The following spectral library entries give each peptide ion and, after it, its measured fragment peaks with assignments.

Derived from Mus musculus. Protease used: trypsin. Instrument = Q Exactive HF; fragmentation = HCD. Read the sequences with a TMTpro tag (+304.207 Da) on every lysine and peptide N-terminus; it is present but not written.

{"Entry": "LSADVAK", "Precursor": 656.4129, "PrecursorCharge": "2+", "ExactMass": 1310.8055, "peaks": [[230.171, 594], [232.178, 128], [233.181, 278], [305.215, 520, "whole tag"], [388.288, 131], [390.304, 183, "a1"], [405.278, 173], [418.299, 335, "b1"], [433.274, 831], [451.321, 1000, "y1"], [505.333, 138, "b2"], [518.364, 132], [522.359, 263, "y2"], [532.343, 104], [538.353, 127], [546.359, 365], [564.406, 637], [621.427, 248, "y3"], [633.391, 148], [679.434, 155], [691.397, 673, "b4"], [736.456, 128, "y4"], [748.419, 883], [766.467, 409], [774.471, 92], [790.466, 249, "b5"], [861.503, 438, "b6"], [879.553, 271], [894.525, 222, "y6"], [908.542, 97], [1007.609, 241], [1079.645, 105], [1082.652, 170], [1133.660, 89], [1149.689, 330], [1150.682, 866], [1151.679, 873], [1154.691, 579], [1155.694, 594], [1156.698, 823]]}
P(correct): 99%

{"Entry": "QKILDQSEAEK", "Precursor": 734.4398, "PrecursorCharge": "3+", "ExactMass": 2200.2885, "peaks": [[230.171, 659], [233.181, 202], [305.215, 351, "whole tag"], [388.289, 218], [433.274, 325, "b1"], [433.292, 302, "b2++"], [451.321, 785, "y1"], [475.837, 183], [489.835, 397, "b3++"], [546.377, 262, "b4++"], [580.364, 406, "y2"], [603.891, 1000, "b5++"], [651.402, 521, "y3"], [667.921, 227, "b6++"], [711.434, 148, "b7++"], [775.958, 259, "b8++"], [780.445, 221, "y4"], [811.477, 176, "b9++"], [865.578, 120, "b2"], [867.478, 371, "y5"], [949.051, 121], [978.509, 230, "y6-NH3"], [978.662, 147, "b3"], [986.574, 115], [995.537, 427, "y6"], [1014.584, 125], [1020.589, 357], [1022.592, 434], [1045.639, 162], [1049.648, 130], [1050.651, 216], [1051.656, 243], [1110.563, 254, "y7"], [1206.775, 169, "b5"], [1223.649, 218, "y8"], [1307.771, 132], [1879.031, 172], [1887.052, 202], [1889.057, 216], [1891.066, 279]]}
P(correct): 99%

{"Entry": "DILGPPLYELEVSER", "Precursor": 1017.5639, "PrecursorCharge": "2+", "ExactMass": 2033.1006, "peaks": [[158.093, 36, "y1-NH3"], [175.119, 350, "y1"], [230.171, 183], [293.114, 57, "internal YE"], [304.162, 61, "y2"], [305.215, 126, "whole tag"], [308.198, 57, "internal PPL"], [391.194, 102, "y3"], [400.745, 53], [420.242, 1000, "b1"], [451.322, 79], [490.263, 230, "y4"], [505.332, 141, "a2"], [533.328, 541, "b2"], [600.305, 56, "internal PPLYE"], [618.418, 83, "a3"], [619.308, 64, "y5"], [646.412, 415, "b3"], [703.434, 394, "b4"], [732.392, 275, "y6"], [861.434, 71, "y7"], [941.500, 59], [1010.625, 95, "b7"], [1024.500, 90, "y8"], [1234.635, 73, "y10"], [1235.640, 123], [1331.688, 305, "y11"], [1371.698, 35], [1388.708, 466, "y12"], [1389.712, 489, "y12 isotope"], [1501.793, 230, "y13"], [1502.795, 235, "y13 isotope"], [1614.878, 300, "y14"], [1615.878, 345, "y14 isotope"], [1730.913, 58], [1805.945, 66], [1873.984, 229], [1876.984, 141], [1877.994, 292], [1878.996, 374]]}
P(correct): 99%

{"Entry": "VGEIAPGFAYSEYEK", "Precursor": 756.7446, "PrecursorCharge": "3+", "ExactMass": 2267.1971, "peaks": [[110.072, 117], [120.081, 251, "Imm-F"], [136.076, 337, "Imm-Y"], [155.082, 175, "internal PG"], [175.119, 68], [217.082, 39, "internal SE"], [230.171, 88], [233.093, 33], [233.181, 52], [274.156, 205], [302.151, 207, "internal PGF"], [305.215, 114, "whole tag"], [345.193, 93], [352.221, 36], [373.188, 167, "internal APGF"], [376.289, 34, "a1"], [388.289, 66], [404.283, 126, "b1"], [425.183, 40], [451.321, 480, "y1"], [461.306, 32, "b2"], [508.257, 53], [536.252, 36, "internal PGFAY"], [560.785, 39], [562.355, 101, "a3"], [580.365, 354, "y2"], [589.346, 32], [590.349, 359, "b3"], [675.439, 65, "a4"], [702.433, 33], [703.434, 469, "b4"], [743.429, 255, "y3"], [773.468, 75], [774.472, 1000, "b5"], [872.473, 90, "y4"], [928.547, 167, "b7"], [959.505, 149, "y5"], [1075.613, 60, "b8"], [1122.569, 66, "y6"], [1146.652, 76, "b9"]]}
P(correct): 99%

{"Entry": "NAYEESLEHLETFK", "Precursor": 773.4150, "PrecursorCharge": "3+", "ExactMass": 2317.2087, "peaks": [[102.056, 60, "Imm-E"], [110.072, 1000, "Imm-H"], [120.081, 72, "Imm-F"], [136.076, 100, "Imm-Y"], [175.119, 67], [223.156, 64, "internal HL-CO"], [230.171, 217], [233.181, 66], [249.099, 65, "internal EH-H2O"], [251.151, 132, "internal HL"], [267.109, 84, "internal EH"], [305.214, 168, "whole tag"], [380.194, 62, "internal LEH"], [388.288, 95], [419.257, 82, "b1"], [451.321, 417, "y1"], [490.295, 153, "b2"], [505.336, 66], [548.375, 172], [597.256, 59], [598.391, 218, "y2"], [653.361, 148, "b3"], [689.337, 173, "b9++"], [699.439, 275, "y3"], [737.419, 93], [745.877, 81, "b10++"], [782.402, 190, "b4"], [810.398, 83, "b11++"], [810.471, 122, "y4-H2O"], [828.482, 367, "y4"], [911.447, 211, "b5"], [941.566, 226, "y5"], [980.469, 162, "b6-H2O"], [998.480, 307, "b6"], [1078.625, 101, "y6"], [1081.553, 74], [1093.552, 78, "b7-H2O"], [1111.563, 159, "b7"], [1125.673, 89], [1240.606, 518, "b8"]]}
P(correct): 99%

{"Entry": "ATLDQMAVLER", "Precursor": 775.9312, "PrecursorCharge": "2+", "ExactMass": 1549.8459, "peaks": [[104.054, 75, "Imm-M"], [110.072, 110], [175.120, 633, "y1"], [230.171, 216], [305.215, 162, "whole tag"], [348.257, 101, "a1"], [376.252, 164, "b1"], [388.289, 98], [417.241, 85], [418.300, 100], [451.321, 129], [590.386, 107, "b3"], [644.857, 160], [676.855, 136], [705.413, 260, "b4"], [711.884, 263], [718.392, 77, "y6"], [743.880, 128], [759.434, 194], [828.443, 77, "y7-H2O"], [829.423, 100, "y7-NH3"], [833.473, 276, "b5"], [846.454, 1000, "y7"], [961.480, 106, "y8"], [964.515, 100, "b6"], [1035.554, 166, "b7"], [1074.564, 71, "y9"], [1134.623, 75, "b8"], [1175.614, 148, "y10"], [1266.633, 75], [1267.638, 88], [1372.700, 117], [1377.712, 71], [1378.714, 85], [1388.726, 194], [1389.722, 577], [1390.721, 709], [1393.731, 328], [1394.739, 362], [1395.739, 616]]}
P(correct): 99%